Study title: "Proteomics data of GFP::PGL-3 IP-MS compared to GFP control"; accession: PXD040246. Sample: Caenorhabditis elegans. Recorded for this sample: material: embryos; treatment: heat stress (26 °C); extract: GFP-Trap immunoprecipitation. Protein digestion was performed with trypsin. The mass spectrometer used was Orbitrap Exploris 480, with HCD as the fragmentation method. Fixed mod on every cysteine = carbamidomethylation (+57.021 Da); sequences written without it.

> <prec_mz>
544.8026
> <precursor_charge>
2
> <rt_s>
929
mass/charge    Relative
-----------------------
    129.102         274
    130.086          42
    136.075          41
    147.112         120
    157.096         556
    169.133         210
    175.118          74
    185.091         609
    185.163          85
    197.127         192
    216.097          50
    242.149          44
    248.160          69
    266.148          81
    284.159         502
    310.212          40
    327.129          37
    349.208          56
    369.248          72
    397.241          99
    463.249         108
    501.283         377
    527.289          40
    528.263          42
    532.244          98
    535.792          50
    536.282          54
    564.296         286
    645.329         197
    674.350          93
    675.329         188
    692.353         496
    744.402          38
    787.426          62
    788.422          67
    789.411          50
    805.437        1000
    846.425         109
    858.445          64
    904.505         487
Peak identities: 147.112: y1 +K, 248.160: y2 +T, 349.208: y3 +T, 463.249: y4 +N, 564.296: y5 +T, 692.353: y6 +Q, 805.437: y7 +L, 904.505: y8 +V, 501.283: y9++ +P, 185.091: b2 +SP, 284.159: b3 +V, 397.241: b4 +L, 129.102: y1-H2O, 130.086: y1-NH3, 674.350: y6-H2O, 675.329: y6-NH3, 787.426: y7-H2O, 266.148: b3-H2O, 157.096: a2, 369.248: a4, 535.792: precursor-H2O++, 536.282: precursor-NH3++, 169.133: internal-PV-CO, 197.127: internal-PV, 216.097: internal-TN, 242.149: internal-LQ, 310.212: internal-PVL
Match: SPVLQTNTTK [very high]
Molecular formula: C46H81N13O17
Bonds covered: 9 of 9
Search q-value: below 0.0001
From protein: Isocitrate dehydrogenase [NAD] subunit, mitochondrial (idhg-1, Q20049)
Protein positions: 35-44
Species: Caenorhabditis elegans